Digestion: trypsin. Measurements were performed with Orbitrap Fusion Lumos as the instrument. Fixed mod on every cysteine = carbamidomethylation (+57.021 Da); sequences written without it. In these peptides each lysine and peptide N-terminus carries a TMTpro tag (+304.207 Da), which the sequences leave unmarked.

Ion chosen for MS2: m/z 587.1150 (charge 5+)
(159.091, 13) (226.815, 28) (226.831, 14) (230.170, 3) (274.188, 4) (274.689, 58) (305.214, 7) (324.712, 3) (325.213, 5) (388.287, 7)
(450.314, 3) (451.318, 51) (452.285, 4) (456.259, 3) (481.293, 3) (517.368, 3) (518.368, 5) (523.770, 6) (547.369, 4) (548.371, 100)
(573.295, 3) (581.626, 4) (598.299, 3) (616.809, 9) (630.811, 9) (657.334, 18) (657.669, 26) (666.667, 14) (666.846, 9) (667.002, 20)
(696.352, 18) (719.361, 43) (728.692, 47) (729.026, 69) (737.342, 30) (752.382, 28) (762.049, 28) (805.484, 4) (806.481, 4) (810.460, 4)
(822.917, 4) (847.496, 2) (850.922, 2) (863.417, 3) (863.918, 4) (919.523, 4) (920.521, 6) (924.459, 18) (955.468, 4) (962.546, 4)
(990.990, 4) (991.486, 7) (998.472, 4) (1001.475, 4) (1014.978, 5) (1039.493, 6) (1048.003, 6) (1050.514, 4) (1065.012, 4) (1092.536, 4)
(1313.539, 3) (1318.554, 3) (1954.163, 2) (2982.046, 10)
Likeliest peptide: FEDLDDRYDLRPSAWVTPK
Chance of being right: 99%
Modifications: only the fixed ones; Elemental formula: C121[13C]14H205N29[15N]4O39; Calculated mass: 2930.5424 Da; Error: -1.3 ppm; Bonds covered: 12 of 18; Measured neutral mass: 2930.539 Da
Matched peaks: 159.091 -> imm(W); 274.689 -> y2++; 305.214 -> whole tag; 325.213 -> y3++; 451.318 -> y1; 452.285 -> b1; 548.371 -> y2; 581.626 -> b11+++; 598.299 -> b7++; 666.667 -> b14+++; 667.002 -> b14+++ isotope; 696.352 -> b3; 728.692 -> b15+++; 729.026 -> b15+++ isotope; 737.342 -> b9++; 863.417 -> b11-NH3++; 863.918 -> b11-NH3++ isotope; 924.459 -> b5; 955.468 -> b13-NH3++; 990.990 -> b14-NH3++; 991.486 -> b14-NH3++ isotope; 1039.493 -> b6; 1092.536 -> b15++